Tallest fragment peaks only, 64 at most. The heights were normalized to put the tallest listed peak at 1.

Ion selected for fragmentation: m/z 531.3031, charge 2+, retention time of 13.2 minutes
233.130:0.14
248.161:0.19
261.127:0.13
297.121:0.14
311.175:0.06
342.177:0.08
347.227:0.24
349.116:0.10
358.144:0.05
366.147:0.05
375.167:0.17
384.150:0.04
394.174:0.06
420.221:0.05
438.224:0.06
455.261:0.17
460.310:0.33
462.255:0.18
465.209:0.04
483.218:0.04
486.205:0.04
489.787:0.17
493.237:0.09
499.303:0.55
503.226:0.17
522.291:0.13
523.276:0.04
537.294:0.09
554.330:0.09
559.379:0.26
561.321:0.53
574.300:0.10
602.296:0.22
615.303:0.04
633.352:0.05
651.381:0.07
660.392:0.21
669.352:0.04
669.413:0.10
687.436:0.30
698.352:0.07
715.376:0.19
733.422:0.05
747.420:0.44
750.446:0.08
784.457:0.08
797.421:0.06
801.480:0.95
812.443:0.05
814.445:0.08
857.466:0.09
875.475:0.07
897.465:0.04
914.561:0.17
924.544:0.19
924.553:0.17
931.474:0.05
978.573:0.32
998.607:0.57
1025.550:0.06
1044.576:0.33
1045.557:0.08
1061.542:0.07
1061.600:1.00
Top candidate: M(ox)LNQVLVTK 99%
Elemental formula: C46H84N12O14S
Monoisotopic mass: 1060.5951 Da
Bond coverage: 7 of 8
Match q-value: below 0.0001
From protein: Succinate--CoA ligase [ADP-forming] subunit beta (sucC, B2UMH5)
Location: 83-91
Fragment annotation: 233.130 = a2, 248.161 = y2, 261.127 = b2, 342.177 = internal NQV, 347.227 = y3, 358.144 = b3-NH3, 375.167 = b3, 455.261 = internal LNQV, 460.310 = y4, 499.303 = precursor-CH4SO++, 503.226 = b4, 559.379 = y5, 574.300 = a5, 602.296 = b5, 651.381 = b6-CH4SO, 687.436 = y6, 698.352 = b6-NH3, 715.376 = b6, 750.446 = b7-CH4SO, 784.457 = y7-NH3, 797.421 = b7-NH3, 801.480 = y7, 814.445 = b7, 914.561 = y8, 1061.600 = precursor

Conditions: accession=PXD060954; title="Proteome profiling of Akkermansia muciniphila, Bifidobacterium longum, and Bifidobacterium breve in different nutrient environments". Organism: Akkermansia muciniphila ATCC BAA-835. Conditions of this sample: strain: ATCC BAA-835; treatment: monoculture; medium: BHI base medium; material: cell pellet; time: 24 h. Protease for the digest: trypsin. Mass spectrometer: timsTOF Pro.